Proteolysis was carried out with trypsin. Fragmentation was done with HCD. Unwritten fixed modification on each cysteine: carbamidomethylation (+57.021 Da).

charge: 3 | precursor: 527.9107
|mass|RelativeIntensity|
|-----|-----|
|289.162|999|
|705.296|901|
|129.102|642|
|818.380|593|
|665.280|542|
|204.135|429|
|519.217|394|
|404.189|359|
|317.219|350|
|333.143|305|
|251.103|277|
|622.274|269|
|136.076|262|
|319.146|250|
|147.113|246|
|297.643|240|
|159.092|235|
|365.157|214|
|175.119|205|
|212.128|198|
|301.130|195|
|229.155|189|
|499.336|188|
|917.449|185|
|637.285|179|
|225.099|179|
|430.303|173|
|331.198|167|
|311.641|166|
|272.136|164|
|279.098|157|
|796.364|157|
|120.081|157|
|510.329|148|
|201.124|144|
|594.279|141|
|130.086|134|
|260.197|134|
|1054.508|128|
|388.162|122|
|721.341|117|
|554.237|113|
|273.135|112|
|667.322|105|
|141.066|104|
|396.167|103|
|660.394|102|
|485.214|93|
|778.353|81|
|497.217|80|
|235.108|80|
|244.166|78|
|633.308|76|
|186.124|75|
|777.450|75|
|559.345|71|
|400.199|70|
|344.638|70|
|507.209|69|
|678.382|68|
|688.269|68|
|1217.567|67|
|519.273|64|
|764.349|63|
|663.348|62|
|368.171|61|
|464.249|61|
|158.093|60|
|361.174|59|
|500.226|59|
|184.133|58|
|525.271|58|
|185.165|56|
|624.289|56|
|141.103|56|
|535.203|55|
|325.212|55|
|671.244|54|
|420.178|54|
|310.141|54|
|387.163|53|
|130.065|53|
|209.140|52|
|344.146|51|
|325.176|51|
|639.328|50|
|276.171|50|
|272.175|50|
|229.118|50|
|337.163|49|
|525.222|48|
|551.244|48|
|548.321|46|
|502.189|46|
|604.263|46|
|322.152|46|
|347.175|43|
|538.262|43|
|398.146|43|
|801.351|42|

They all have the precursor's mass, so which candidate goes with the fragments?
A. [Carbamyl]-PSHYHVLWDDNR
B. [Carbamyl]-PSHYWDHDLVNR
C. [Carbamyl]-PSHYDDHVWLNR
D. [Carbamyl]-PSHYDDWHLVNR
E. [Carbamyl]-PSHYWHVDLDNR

A, which is [Carbamyl]-PSHYHVLWDDNR.

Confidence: near certain, 99%
Peak annotations: 289.162 is y2; 705.296 is y5; 818.380 is y6; 665.280 is b5; 519.217 is y4; 404.189 is y3; 333.143 is b5^2+; 136.076 is imm(Y); 159.092 is imm(W); 365.157 is b3; 175.119 is y1; 301.130 is int. HY; 917.449 is y7; 637.285 is a5; 225.099 is int. SH; 272.136 is y2-NH3; 1054.508 is y8; 388.162 is int. SHY; 721.341 is y11^2+; 273.135 is int. HY-CO; 141.066 is b1; 400.199 is int. YHV; 344.638 is y5-NH3^2+; 688.269 is y5-NH3; 1217.567 is y9; 764.349 is b6; 158.093 is y1-NH3; 387.163 is y3-NH3; 344.146 is y5-H2O^2+; 337.163 is a3; 525.222 is int. SHYH; 502.189 is y4-NH3; 801.351 is y6-NH3